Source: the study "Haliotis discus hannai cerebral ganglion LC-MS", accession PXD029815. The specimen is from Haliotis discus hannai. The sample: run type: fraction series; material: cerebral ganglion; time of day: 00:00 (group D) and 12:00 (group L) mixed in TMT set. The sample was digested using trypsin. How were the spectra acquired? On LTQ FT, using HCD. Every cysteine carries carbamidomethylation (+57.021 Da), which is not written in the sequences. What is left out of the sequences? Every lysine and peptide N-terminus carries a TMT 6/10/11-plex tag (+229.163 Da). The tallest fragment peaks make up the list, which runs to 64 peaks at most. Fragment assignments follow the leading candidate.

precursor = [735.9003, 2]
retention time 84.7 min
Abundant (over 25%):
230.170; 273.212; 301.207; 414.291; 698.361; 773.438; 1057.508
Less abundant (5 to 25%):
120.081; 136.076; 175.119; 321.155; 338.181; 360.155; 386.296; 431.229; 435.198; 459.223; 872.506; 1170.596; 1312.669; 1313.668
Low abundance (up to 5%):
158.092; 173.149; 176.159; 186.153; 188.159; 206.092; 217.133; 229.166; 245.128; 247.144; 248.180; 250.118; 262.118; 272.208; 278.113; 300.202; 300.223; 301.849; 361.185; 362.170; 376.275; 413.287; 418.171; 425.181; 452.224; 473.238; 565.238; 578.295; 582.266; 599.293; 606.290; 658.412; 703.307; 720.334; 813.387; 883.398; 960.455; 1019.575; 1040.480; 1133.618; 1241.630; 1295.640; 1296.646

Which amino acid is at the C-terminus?
It is arginine (R).

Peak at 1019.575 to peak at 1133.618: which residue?
gap=114.043; residue=asparagine (N); residue mass=114.043

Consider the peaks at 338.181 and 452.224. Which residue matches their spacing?
Gap: 114.043 | Match: asparagine (N) | Residue mass: 114.043

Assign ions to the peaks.
m/z 120.08: immonium F
m/z 136.08: immonium Y
m/z 158.09: y1-17
m/z 175.12: y1
m/z 217.13: internal PF-28
m/z 230.17: whole tag
m/z 245.13: internal PF
m/z 247.14: internal VF
m/z 250.12: internal NY-28
m/z 262.12: internal FN
m/z 273.21: a1
m/z 278.11: internal NY
m/z 301.21: b1
m/z 321.16: y2-17
m/z 338.18: y2
m/z 360.16: internal PFD
m/z 361.19: internal VFN
m/z 362.17: internal FDV
m/z 386.30: a2
m/z 414.29: b2
m/z 425.18: internal FNY
m/z 435.20: y3-17
m/z 452.22: y3
m/z 459.22: internal PFDV
m/z 473.24: internal IPFD
m/z 582.27: y4-17
m/z 599.29: y4
m/z 606.29: internal PFDVF
m/z 658.41: b4
m/z 698.36: y5
m/z 720.33: internal PFDVFN
m/z 773.44: b5
m/z 813.39: y6
m/z 872.51: b6
m/z 960.46: y7
m/z 1019.58: b7
m/z 1040.48: y8-17
m/z 1057.51: y8
m/z 1133.62: b8
m/z 1170.60: y9

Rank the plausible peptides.
AIPFDVFNYR (0.99)

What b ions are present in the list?
b1, b2, b4, b5, b6, b7 and b8.